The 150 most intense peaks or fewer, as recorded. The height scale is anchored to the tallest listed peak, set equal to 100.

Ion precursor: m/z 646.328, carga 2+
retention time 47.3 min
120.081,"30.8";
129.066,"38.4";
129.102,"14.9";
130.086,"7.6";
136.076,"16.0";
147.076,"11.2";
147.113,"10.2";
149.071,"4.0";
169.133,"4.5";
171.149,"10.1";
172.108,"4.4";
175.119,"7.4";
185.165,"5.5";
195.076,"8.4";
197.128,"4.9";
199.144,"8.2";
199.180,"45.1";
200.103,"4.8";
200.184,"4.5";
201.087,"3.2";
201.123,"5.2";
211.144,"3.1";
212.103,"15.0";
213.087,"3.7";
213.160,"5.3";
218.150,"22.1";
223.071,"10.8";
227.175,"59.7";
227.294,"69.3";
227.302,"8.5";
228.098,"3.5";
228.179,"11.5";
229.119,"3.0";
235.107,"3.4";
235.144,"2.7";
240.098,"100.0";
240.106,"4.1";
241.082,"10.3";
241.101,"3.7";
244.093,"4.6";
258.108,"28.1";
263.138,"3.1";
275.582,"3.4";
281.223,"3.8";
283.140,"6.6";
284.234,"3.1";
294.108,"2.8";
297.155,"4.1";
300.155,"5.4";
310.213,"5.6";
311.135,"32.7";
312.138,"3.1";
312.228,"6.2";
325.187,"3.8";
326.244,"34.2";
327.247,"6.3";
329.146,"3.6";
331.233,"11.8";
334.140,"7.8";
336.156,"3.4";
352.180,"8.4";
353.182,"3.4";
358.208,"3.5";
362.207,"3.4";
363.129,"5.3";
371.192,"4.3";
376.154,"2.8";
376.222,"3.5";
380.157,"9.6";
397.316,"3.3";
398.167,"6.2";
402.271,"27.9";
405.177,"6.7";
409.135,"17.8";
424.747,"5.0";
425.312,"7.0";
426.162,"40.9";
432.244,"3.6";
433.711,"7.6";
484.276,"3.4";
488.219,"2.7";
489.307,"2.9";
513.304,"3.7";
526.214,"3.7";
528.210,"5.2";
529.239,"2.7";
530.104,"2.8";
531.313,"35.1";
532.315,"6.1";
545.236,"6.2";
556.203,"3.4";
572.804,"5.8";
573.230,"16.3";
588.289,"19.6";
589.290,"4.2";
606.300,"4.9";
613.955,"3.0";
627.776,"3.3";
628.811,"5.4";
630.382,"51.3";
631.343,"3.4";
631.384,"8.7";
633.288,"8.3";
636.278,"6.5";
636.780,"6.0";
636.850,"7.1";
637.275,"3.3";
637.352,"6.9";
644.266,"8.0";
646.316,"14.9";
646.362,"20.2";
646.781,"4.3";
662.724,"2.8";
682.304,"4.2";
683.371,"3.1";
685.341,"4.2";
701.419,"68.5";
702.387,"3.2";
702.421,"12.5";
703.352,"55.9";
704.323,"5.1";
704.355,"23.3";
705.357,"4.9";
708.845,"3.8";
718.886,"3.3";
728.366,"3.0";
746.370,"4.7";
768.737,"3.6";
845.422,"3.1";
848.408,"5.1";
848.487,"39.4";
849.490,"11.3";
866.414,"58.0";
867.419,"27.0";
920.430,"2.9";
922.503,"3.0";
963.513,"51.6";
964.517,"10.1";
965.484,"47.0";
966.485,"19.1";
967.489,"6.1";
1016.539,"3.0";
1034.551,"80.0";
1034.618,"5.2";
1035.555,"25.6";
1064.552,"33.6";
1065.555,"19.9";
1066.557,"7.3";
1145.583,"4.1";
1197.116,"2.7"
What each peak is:
imm. F 120.081
y1-H2O 129.102
y1-NH3 130.086
y1 147.113
int(QA-CO) 172.108
int(QA) 200.103
int(EA) 201.087
y2-NH3 201.123
y2 218.150
int(VE) 229.119
b2-H2O 240.098
b2-NH3 241.082
b2-H2O iso1 241.101
b2 258.108
int(AVE) 300.155
b3-H2O 311.135
b3-H2O iso1 312.138
b3 329.146
y3 331.233
int(ADF) 334.140
int(AVEA) 371.192
y4 402.271
int(ADFA) 405.177
y8^2+ 424.747
b4-H2O 426.162
y5-H2O 513.304
y5 531.313
y5 iso1 532.315
y11-H2O^2+ 572.804
b5-H2O 573.230
y6 630.382
y6 iso1 631.384
b6-H2O 644.266
y7 701.419
y7 iso1 702.421
y8 848.487
y8 iso1 849.490
y9 963.513
y9 iso1 964.517
y10-H2O 1016.539
y10 1034.551
y10 iso1 1035.555
y11-NH3 1145.583
Assignment: EQADFAVEALAK - near certain, 99%
Modified residues: none
Elemental formula: C57H90N14O20
Matched intensity: 44%
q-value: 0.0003
Neutral mass: 1290.641 Da

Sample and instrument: Sample origin: Homo sapiens. Enzyme used for proteolysis: trypsin. Mass spectrometer Orbitrap Exploris 480, fragmentation HCD.